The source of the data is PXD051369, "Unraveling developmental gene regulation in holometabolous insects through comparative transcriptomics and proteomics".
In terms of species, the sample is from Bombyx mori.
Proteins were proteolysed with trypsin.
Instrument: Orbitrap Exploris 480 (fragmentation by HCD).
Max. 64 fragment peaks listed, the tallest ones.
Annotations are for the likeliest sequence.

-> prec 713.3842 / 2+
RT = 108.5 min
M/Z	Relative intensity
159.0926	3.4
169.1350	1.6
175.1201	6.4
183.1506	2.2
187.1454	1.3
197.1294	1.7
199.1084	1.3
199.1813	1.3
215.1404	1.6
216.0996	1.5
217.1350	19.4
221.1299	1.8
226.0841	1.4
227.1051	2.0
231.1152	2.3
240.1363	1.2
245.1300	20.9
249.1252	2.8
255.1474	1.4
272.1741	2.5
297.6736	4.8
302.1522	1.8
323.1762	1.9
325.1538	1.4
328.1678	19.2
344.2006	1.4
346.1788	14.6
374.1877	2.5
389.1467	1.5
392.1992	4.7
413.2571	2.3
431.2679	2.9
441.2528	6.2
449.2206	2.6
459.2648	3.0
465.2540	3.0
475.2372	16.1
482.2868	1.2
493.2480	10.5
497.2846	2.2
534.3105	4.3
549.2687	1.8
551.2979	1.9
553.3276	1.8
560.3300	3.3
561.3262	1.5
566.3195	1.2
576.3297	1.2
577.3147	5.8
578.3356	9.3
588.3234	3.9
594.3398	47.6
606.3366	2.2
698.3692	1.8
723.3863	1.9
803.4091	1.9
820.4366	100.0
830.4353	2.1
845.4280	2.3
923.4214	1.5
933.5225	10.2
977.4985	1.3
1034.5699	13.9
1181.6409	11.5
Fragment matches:
| m/z | ion |
|---|---|
| 175.1201 | y1 |
| 187.1454 | internal TI-CO |
| 197.1294 | internal TI-H2O |
| 199.1084 | internal PE-CO |
| 215.1404 | internal TI |
| 217.1350 | a2 |
| 221.1299 | internal FT-CO |
| 227.1051 | internal PE |
| 231.1152 | internal FT-H2O |
| 245.1300 | b2 |
| 249.1252 | internal FT |
| 255.1474 | y2-NH3 |
| 272.1741 | y2 |
| 297.6736 | y6(2+) |
| 323.1762 | internal PPGA |
| 328.1678 | internal PFT-H2O |
| 346.1788 | internal PFT |
| 374.1877 | b3-H2O |
| 392.1992 | b3 |
| 459.2648 | internal PFTI |
| 465.2540 | a4 |
| 475.2372 | b4-H2O |
| 493.2480 | b4 |
| 497.2846 | y5 |
| 549.2687 | internal PEPPGA |
| 577.3147 | y6-NH3 |
| 578.3356 | a5 |
| 588.3234 | b5-H2O |
| 594.3398 | y6 |
| 606.3366 | b5 |
| 723.3863 | y7 |
| 803.4091 | y8-NH3 |
| 820.4366 | y8 |
| 933.5225 | y9 |
| 1034.5699 | y10 |
| 1181.6409 | y11 |
Candidate peptides: {"FPFTIPEPPGAPR": "99%"}
PTMs: none
Elemental formula: C69H100N16O17
Theoretical neutral mass: 1424.7452 Da
Precursor mass error: +6.0 ppm
Explained intensity: 86%
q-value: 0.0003
Order not shown by the fragments: F1-P2, P9-A11